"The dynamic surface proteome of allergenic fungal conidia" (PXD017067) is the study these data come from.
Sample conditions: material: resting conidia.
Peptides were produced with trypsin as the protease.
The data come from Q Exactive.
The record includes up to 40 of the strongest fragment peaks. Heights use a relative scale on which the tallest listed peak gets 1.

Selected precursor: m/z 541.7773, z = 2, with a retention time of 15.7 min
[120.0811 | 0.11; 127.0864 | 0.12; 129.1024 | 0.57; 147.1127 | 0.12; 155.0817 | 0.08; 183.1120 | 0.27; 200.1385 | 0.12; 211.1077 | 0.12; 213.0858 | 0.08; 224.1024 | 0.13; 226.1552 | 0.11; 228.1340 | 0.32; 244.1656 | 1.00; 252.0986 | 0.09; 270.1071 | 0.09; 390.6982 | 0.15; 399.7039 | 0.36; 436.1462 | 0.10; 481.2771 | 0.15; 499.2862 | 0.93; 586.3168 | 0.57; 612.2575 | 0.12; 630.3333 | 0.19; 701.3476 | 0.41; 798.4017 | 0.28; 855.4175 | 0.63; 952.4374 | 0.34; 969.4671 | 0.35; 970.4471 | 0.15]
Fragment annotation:
mz,ion
147.1127,y1 +K
244.1656,y2 +P
499.2862,y5 +PGT
586.3168,y6 +S
701.3476,y7 +D
798.4017,y8 +P
399.7039,y8^2
855.4175,y9 +G
969.4671,y10 +N
228.1340,b2 +IN
129.1024,y1-H2O
226.1552,y2-H2O
481.2771,y5-H2O
390.6982,y8-H2O^2
952.4374,y10-NH3
211.1077,b2-NH3
200.1385,a2
127.0864,internal GP-CO
155.0817,internal GP
213.0858,internal PD
270.1071,internal GPD
Candidate: INGPDSPGTPK (very strong, 99%)
Modifications: none
Calculated monoisotopic mass: 1081.5404 Da
Error: -0.3 ppm
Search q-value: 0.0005
Precursor neutral mass: 1081.540 Da
Residues whose order the peaks leave open: P7-T9